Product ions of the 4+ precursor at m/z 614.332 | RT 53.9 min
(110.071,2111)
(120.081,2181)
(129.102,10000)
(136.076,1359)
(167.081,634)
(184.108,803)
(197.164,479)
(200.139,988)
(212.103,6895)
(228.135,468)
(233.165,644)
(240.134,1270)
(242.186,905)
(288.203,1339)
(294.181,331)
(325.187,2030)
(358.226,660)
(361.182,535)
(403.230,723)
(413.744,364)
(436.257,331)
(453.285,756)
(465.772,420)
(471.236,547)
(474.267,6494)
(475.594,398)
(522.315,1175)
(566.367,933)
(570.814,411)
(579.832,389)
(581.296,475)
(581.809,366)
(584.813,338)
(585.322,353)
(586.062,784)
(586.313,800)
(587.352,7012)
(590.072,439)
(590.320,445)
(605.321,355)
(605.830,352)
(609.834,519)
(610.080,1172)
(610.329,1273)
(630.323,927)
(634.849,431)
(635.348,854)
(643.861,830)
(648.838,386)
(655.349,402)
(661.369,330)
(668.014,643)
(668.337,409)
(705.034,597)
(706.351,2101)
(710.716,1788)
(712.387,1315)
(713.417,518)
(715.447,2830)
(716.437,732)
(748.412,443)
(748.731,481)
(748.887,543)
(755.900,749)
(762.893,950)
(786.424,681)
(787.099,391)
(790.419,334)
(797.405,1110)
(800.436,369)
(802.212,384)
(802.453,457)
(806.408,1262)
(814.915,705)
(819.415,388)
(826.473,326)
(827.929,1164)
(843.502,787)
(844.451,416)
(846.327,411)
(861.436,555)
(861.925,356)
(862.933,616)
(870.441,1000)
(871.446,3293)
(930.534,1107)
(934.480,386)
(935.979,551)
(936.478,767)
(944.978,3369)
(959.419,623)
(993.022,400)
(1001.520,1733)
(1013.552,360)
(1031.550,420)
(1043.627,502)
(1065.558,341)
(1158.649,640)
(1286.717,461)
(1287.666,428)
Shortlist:
* PNIKIFSGSSHQDLSQKIADRL (99%)
Mods: none | Formula: C107H176N32O34 | Monoisotopic mass: 2453.3027 Da | Share of listed intensity explained: 74% | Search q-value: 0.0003 | Order not shown by the fragments: G8-S9, R21-L22
Peaks accounted for:
110.071 immonium H
120.081 immonium F
184.108 a2
200.139 internal-NI-28
212.103 b2
228.135 internal-NI
242.186 internal-IK
288.203 y2
294.181 y5^2+
325.187 b3
358.226 y6^2+
403.230 y3
413.744 y7-17^2+
436.257 b4-17
453.285 b4
465.772 y8^2+
471.236 b13^3+
474.267 y4
522.315 y9^2+
566.367 b5
579.832 y10^2+
581.296 y16^3+
584.813 b11^2+
587.352 y5
590.072 y21^4+
590.320 y21^4+ iso1
609.834 precursor-18^4+
610.080 precursor-17^4+
610.329 precursor-17^4+ iso1
630.323 y17^3+
634.849 y11-18^2+
635.348 y11-17^2+
643.861 y11^2+
648.838 b12^2+
668.014 y18^3+
706.351 b13^2+
710.716 y19^3+
712.387 y12^2+
715.447 y6
748.412 y20^3+
755.900 y13^2+
762.893 b14^2+
786.424 y21^3+
790.419 y14-18^2+
797.405 b15-18^2+
806.408 b15^2+
819.415 y15-17^2+
826.473 y7-17
827.929 y15^2+
843.502 y7
861.436 b16-18^2+
861.925 b16-17^2+
862.933 y16-17^2+
870.441 b16^2+
871.446 y16^2+
930.534 y8
934.480 b17^2+
935.979 y17-18^2+
936.478 y17-18^2+ iso1
944.978 y17^2+
1001.520 y18^2+
1013.552 b10-18
1031.550 b10
1043.627 y9
1065.558 y19^2+
1158.649 y10
1286.717 y11

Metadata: Species in the dataset: Escherichia coli and Homo sapiens. A549 cells infected with Salmonella enterica; MAPP proteasome-peptide isolation, proteasome pull-down and whole-cell extract; trypsin digestion for shotgun; label-free LC-MS/MS on Orbitrap Exploris 480. Sample conditions: strain: A549; material: cells. No protease digestion was performed before the peptides were measured. For these measurements the instrument was Orbitrap Exploris 480 and fragmentation was done by HCD.